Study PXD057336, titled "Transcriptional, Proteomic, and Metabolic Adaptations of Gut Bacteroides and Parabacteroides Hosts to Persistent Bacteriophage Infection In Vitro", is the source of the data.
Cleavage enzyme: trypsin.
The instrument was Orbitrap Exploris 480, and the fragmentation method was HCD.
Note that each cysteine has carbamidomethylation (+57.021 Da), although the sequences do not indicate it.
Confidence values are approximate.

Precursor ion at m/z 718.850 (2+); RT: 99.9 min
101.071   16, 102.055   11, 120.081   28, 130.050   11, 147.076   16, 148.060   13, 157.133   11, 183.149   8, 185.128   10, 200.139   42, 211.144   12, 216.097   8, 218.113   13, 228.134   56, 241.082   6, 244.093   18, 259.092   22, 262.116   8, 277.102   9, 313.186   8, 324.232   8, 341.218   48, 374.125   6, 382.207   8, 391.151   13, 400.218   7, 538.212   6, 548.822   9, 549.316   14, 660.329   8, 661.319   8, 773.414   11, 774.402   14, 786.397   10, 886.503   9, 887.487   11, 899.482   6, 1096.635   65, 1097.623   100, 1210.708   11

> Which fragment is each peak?
immonium Q: 101.071
immonium E: 102.055
immonium F: 120.081
y1-18: 130.050
y1: 148.060
a2: 157.133
b2: 185.128
y2-18: 259.092
y2: 277.102
b3: 313.186
b4-18: 382.207
b4: 400.218
y4: 538.212
b8: 786.397
b9: 899.482

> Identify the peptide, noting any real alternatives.
* ALQSLSDALFNEE 99%
Looks chimeric with: NLLPLIIANGGVDK [z=2] - b2 228.134, b3 341.218, y7 660.329, y8 773.414, y9 886.503, y11 1096.635